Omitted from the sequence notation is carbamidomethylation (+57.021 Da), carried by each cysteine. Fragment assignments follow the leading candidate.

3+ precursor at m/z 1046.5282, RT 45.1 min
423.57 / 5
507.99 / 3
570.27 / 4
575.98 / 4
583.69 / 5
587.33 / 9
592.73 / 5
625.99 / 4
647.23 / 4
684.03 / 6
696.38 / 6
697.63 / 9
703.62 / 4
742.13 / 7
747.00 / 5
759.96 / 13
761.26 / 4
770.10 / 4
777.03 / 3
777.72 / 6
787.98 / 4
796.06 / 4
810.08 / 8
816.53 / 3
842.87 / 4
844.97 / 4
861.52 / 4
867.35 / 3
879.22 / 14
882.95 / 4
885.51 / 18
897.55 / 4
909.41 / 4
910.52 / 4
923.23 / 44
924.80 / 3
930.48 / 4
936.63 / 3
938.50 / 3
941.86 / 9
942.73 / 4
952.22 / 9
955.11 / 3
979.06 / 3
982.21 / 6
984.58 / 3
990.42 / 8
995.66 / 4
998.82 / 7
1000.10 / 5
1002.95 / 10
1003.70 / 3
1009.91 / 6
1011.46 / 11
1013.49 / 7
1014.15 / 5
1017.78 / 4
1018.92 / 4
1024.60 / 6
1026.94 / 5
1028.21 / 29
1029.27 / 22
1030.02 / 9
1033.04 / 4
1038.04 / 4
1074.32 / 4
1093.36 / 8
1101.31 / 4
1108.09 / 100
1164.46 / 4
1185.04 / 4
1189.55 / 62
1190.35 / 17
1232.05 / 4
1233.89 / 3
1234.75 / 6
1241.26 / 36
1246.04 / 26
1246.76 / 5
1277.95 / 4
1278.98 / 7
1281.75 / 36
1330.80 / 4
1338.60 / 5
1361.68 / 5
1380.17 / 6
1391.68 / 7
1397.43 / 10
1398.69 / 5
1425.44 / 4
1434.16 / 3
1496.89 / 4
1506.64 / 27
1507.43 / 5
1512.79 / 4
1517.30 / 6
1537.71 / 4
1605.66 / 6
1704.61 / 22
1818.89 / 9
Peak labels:
587.33 y5
952.22 y18^2
1002.95 y19^2
1108.09 y21^2
1189.55 y22^2
1246.04 y23^2
1281.75 y24^2
575.98 b5
647.23 b6
923.23 b8
Call: FSEVIAIYPITPSSPMGESAESWAAVNRK
Estimated confidence: good, 90%
Elemental formula: C141H217N35O44S
Calculated mass: 3136.5539 Da
Bonds covered: 7 of 28
Protein match: Pyruvate flavodoxin/ferredoxin oxidoreductase domain protein (Amuc_0799, B2UQ98)
Organism: Akkermansia muciniphila

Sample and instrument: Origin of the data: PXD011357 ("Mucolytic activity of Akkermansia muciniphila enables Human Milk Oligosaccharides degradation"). This one is from Akkermansia muciniphila ATCC BAA-835. Cell pellets lysed in SDS/DTT buffer by sonication; 40 µg protein run on a Bis-Tris gel, each lane cut into 3 slices, in-gel trypsin digestion; nLC-MS/MS on LTQ-Orbitrap XL, MaxQuant label-free quantification. Sample conditions: strain: Muc T (ATCC BAA-835); material: cells; genotype: wild type; medium: basal medium with 0.5% purified mucin; time: 15 h. Proteins were subjected to digestion with trypsin. Fragmentation = CID. MS2 resolution: low (0.5 m/z tolerance).